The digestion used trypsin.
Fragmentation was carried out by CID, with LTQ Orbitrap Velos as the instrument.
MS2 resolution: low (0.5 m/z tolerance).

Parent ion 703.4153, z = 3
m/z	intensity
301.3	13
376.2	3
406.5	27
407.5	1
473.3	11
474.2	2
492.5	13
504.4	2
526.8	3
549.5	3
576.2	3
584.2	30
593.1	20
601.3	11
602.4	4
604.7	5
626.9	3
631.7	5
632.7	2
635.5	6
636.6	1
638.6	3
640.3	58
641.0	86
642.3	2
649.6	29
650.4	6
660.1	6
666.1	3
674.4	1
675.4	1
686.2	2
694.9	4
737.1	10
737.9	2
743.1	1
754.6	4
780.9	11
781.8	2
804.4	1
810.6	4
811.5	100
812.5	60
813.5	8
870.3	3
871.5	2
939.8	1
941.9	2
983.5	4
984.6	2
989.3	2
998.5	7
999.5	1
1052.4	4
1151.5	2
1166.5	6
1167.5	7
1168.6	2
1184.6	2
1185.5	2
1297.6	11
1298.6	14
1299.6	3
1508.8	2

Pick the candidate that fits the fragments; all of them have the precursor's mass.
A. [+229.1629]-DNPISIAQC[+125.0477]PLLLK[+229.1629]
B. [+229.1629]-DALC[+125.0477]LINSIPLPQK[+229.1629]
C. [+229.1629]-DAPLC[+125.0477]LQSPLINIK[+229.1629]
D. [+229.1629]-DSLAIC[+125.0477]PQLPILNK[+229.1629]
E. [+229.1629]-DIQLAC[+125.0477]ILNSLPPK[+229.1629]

B, namely [+229.1629]-DALC[+125.0477]LINSIPLPQK[+229.1629].

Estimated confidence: 0.99
Peaks accounted for:
301.3: y3++
376.2: y1
406.5: y5++
492.5: b6++
504.4: y2
549.5: b7++
593.1: b8++
601.3: y3
602.4: y3 M+1
640.3: b9-H2O++
649.6: b9++
754.6: b11++
811.5: y5
812.5: y5 M+1
870.3: b5
871.5: b5 M+1
983.5: b6
984.6: b6 M+1
1166.5: b8-H2O
1167.5: b8-NH3
1168.6: b8-NH3 M+1
1184.6: b8
1297.6: b9